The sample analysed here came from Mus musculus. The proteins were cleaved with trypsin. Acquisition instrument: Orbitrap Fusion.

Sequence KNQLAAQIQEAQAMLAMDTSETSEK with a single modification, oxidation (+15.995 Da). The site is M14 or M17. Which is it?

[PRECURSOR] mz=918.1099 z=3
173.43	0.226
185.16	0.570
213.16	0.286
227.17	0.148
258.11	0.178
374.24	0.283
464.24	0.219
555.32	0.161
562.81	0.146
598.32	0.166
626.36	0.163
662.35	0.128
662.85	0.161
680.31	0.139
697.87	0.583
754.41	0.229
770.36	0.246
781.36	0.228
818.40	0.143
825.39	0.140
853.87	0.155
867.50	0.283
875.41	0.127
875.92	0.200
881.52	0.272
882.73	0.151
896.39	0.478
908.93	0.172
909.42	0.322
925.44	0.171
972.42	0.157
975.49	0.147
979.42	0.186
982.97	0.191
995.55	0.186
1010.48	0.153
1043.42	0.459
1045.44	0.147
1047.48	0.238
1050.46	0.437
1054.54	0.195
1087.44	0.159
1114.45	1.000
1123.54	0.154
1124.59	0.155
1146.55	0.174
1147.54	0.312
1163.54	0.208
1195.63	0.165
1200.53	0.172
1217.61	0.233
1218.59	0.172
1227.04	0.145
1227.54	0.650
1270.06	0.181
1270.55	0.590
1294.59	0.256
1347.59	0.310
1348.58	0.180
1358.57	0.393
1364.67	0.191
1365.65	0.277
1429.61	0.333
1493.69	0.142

Looking at y9 at 1043.42, y10 at 1114.45 and y11 at 1227.54, the match is with M17, not with M14. The modification lies on M17, hence KNQLAAQIQEAQAMLAM(+15.99)DTSETSEK.

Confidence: 99%
Peak assignments:
1114.45: y10
1227.54: y11
697.87: b13^2
896.39: y8
1043.42: y9
1050.46: y10-CH4SO
1358.57: y12
1429.61: y13
867.50: b8
1294.59: b24-H2O^2
754.41: b7
781.36: y7
464.24: y4
1163.54: y11-CH4SO
979.42: y9-CH4SO
995.55: b9
258.11: int. QE
598.32: b11^2
1195.63: b11
626.36: b6
555.32: b5
662.85: b12^2 13C
1124.59: b10
562.81: b10^2
1493.69: y14-CH4SO
680.31: y6
662.35: b12^2
875.41: y24^3